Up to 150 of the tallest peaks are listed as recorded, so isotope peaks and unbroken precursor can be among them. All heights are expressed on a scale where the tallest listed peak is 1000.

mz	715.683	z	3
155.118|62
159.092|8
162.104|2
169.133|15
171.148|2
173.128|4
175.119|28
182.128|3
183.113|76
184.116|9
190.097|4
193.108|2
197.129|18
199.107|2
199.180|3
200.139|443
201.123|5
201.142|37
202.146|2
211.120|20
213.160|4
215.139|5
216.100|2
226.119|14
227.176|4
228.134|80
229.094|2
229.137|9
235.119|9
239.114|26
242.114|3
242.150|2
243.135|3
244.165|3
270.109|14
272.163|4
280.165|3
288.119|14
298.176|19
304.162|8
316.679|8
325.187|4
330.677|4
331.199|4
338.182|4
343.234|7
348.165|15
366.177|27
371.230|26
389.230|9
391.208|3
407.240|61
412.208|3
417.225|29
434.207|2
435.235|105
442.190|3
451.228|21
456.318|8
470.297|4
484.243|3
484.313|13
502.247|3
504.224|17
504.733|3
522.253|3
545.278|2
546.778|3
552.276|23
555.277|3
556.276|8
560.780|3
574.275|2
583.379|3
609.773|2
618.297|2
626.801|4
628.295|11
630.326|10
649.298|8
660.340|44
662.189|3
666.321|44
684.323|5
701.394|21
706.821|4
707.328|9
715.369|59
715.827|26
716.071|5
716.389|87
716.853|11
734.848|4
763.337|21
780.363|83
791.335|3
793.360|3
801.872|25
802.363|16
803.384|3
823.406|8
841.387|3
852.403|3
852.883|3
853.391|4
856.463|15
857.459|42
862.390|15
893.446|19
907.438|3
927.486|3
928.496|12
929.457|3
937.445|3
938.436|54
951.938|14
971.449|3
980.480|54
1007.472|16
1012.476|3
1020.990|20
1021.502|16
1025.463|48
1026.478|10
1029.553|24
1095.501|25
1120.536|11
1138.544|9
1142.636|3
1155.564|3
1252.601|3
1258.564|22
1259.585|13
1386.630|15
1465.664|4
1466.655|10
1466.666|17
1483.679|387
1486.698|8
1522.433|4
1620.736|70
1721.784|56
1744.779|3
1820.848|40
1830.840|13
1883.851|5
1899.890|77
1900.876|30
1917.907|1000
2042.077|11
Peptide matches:
1) NLPVTHPQYDSLNNTFER (99%)
Matched intensity: 72%; Bonds covered: 16 of 17; Precursor neutral mass: 2144.027 Da; Order not fixed by the main ion series: N1-L2
Ion assignments: 169.133 (internal PV-CO), 173.128 (internal VT-CO), 175.119 (y1), 183.113 (internal VT-H2O), 184.116 (internal VT-H2O M+1), 197.129 (internal PV), 200.139 (a2), 201.123 (internal VT), 201.142 (a2 M+1), 202.146 (a2 M+2), 211.120 (internal TH-CO), 226.119 (y3++), 228.134 (b2), 229.094 (internal NN), 229.137 (b2 M+1), 235.119 (internal HP), 239.114 (internal TH), 280.165 (internal PVT-H2O), 298.176 (internal PVT), 304.162 (y2), 325.187 (b3), 338.182 (internal VTH), 434.207 (y3-NH3), 435.235 (b8-H2O++), 451.228 (y3), 552.276 (y4), 574.275 (b10-H2O++), 626.801 (b11++), 649.298 (y5-NH3), 666.321 (y5), 763.337 (y6-NH3), 780.363 (y6), 801.872 (y13-H2O++), 802.363 (y13-NH3++), 852.883 (y14-NH3++), 853.391 (y14-NH3++ M+1), 893.446 (y7), 980.480 (y8), 1095.501 (y9), 1252.601 (b11), 1258.564 (y10), 1386.630 (y11), 1465.664 (y12-H2O), 1466.655 (y12-NH3), 1483.679 (y12), 1620.736 (y13), 1721.784 (y14), 1820.848 (y15), 1899.890 (y16-H2O), 1917.907 (y16)

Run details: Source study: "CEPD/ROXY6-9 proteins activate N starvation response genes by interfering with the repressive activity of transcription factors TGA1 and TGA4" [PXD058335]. The sample was sourced from Arabidopsis thaliana. The digest was prepared with trypsin. Data were collected on Q Exactive HF. Where isotope peaks gave a fragment's charge, it was converted to its singly charged m/z.